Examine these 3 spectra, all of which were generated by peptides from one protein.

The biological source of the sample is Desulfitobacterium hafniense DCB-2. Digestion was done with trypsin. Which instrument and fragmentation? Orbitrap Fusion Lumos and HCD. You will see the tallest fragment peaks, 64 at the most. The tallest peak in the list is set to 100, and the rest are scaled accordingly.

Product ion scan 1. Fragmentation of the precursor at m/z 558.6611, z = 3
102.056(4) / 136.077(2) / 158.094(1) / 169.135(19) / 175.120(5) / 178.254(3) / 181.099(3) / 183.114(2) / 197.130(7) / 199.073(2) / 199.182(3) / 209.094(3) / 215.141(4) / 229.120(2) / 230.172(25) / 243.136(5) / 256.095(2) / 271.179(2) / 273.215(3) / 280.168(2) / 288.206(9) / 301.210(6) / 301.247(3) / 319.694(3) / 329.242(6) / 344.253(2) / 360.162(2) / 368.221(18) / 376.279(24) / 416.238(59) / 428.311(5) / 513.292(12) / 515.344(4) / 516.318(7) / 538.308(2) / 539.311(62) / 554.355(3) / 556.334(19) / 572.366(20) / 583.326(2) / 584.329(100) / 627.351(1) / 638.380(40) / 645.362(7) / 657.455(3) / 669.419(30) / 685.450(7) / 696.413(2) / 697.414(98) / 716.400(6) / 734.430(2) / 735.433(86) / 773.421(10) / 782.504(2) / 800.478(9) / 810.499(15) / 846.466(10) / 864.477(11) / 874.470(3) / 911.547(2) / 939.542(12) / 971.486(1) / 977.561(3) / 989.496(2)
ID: [TMT6plex]-ADPAIIEPVM[Dioxidation]K[TMT6plex] [high, 90%]
Ion assignments:
376.28,y1
539.31,y2
638.38,y3
319.69,y3^2
735.43,y4
368.22,y4^2
864.48,y5
977.56,y6
301.21,b1
416.24,b2
513.29,b3
584.33,b4
697.41,b5
810.50,b6
939.54,b7
846.47,y5-H2O
273.22,a1
556.33,a4
669.42,a5
782.50,a6
911.55,a7
169.14,int(PV-CO)
197.13,int(PV)
215.14,int(IE-CO)
243.14,int(IE)
360.16,int(PVM[Dioxidation])
102.06,E immonium
230.17,intact tag

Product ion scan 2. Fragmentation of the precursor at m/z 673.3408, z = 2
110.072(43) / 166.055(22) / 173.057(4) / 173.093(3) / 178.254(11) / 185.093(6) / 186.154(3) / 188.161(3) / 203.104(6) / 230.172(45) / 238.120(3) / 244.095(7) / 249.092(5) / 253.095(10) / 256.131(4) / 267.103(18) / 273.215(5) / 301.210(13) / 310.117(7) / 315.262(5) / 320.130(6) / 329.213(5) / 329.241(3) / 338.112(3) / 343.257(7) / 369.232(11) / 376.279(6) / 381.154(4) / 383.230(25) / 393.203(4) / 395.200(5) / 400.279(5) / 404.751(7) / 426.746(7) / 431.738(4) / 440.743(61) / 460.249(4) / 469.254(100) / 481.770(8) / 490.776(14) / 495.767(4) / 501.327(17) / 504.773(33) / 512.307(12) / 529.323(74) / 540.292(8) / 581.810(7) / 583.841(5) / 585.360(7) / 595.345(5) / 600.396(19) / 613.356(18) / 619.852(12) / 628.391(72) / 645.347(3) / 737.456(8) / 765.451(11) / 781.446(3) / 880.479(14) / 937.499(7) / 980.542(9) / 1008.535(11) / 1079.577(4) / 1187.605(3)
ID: [TMT6plex]-IGEVHDGAATM[Oxidation] [very high, 99%]
Ion assignments:
166.06,y1
267.10,y2
343.26,b1
400.28,b2
529.32,b3
628.39,b4
765.45,b5
383.23,b5^2
880.48,b6
440.74,b6^2
937.50,b7
469.25,b7^2
1008.54,b8
504.77,b8^2
1079.58,b9
540.29,b9^2
203.10,y2-CH4SO
249.09,y2-H2O
320.13,y3-H2O
431.74,b6-H2O^2
460.25,b7-H2O^2
495.77,b8-H2O^2
581.81,b10-H2O^2
315.26,a1
501.33,a3
600.40,a4
737.46,a5
980.54,a8
173.06,int(DG)
173.09,int(AT)
244.10,int(DGA)
253.10,int(HD)
310.12,int(HDG)
381.15,int(HDGA)
110.07,H immonium
230.17,intact tag

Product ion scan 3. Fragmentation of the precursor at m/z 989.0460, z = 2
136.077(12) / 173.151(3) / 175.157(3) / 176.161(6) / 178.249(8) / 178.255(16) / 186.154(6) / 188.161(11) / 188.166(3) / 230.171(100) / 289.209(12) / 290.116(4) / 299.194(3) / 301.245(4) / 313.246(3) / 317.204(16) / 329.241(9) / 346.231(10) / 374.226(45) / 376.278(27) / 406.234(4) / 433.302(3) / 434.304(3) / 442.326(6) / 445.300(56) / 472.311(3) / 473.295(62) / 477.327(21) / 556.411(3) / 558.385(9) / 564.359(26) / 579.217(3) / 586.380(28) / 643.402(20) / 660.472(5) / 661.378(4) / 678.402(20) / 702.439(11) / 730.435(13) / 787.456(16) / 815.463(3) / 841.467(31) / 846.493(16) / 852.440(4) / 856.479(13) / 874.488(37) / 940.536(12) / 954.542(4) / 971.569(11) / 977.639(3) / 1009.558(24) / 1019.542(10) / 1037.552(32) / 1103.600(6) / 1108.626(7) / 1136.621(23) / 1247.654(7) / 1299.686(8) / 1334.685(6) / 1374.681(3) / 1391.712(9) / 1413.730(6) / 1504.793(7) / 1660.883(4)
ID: [TMT6plex]-SGVLGSGSYVYNSTK[TMT6plex] [very high, 99%]
Ion assignments:
376.28,y1
477.33,y2
564.36,y3
678.40,y4
841.47,y5
940.54,y6
1103.60,y7
1247.65,y9
1334.69,y10
1391.71,y11
1504.79,y12
1660.88,y14
317.20,b1
374.23,b2
473.30,b3
586.38,b4
643.40,b5
730.44,b6
787.46,b7
874.49,b8
1037.55,b9
1136.62,b10
1299.69,b11
1413.73,b12
661.38,y4-NH3
1374.68,y11-NH3
856.48,b8-H2O
1019.54,b9-H2O
289.21,a1
346.23,a2
445.30,a3
558.39,a4
702.44,a6
846.49,a8
1009.56,a9
1108.63,a10
136.08,Y immonium
230.17,intact tag

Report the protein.
Elongation factor G (fusA, B8G1W3).

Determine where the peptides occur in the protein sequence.
IGEVHDGAATM (40-50), SGVLGSGSYVYNSTK (331-345), ADPAIIEPVMK (595-605).

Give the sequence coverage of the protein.
Coverage 5% (37/692 residues).